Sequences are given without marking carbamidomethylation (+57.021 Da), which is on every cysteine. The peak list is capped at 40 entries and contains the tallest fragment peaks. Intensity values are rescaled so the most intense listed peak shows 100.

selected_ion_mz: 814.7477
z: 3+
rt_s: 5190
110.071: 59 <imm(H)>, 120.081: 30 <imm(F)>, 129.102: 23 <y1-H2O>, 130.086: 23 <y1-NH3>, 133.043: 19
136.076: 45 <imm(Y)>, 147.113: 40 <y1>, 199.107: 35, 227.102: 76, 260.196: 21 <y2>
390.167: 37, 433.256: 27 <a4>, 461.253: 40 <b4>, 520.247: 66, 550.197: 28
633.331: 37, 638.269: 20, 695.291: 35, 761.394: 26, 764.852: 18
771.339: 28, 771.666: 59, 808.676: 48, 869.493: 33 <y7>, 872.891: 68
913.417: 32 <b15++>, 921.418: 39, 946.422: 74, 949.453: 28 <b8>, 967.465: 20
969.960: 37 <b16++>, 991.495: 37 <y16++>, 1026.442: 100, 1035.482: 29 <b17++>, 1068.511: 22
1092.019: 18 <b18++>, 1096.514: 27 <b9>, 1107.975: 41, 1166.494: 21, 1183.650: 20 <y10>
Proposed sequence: (-17.03)-QIVHPNYNFYSNLHDIMLLK
Match confidence: confident
Elemental formula: C114H168N28O30S | Monoisotopic mass: 2441.2202 Da | Precursor error: +0.4 ppm | Matched intensity: 38% | Bond coverage: 10 of 19 | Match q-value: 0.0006 | Species: Rattus norvegicus | Stretches of unproven order: Q1-H4, P5-N8, S11-L13, H14-D15

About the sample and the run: Taxonomy: Rattus norvegicus. The sample: material: decellularized polycaprolactone fiber reinforced biotube. The peptides come from proteins digested with trypsin. Peptides were fragmented with HCD and the spectra were recorded on Orbitrap Fusion.